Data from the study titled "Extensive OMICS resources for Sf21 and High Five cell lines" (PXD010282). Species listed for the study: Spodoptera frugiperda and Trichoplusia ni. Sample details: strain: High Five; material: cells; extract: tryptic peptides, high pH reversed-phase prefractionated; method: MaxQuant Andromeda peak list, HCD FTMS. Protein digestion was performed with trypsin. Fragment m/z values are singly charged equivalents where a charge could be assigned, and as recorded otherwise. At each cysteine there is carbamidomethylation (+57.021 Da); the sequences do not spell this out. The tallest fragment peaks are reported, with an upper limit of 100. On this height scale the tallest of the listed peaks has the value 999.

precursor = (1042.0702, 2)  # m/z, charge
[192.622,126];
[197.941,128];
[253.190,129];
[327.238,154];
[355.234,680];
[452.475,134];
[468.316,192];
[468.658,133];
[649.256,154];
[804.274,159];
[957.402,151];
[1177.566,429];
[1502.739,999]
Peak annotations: [(1177.566, "y10"), (1502.739, "y13"), (355.234, "b4"), (468.316, "b5"), (327.238, "a4")]
Candidate: ALIGLIPDIPDYILEDGQK (toss-up)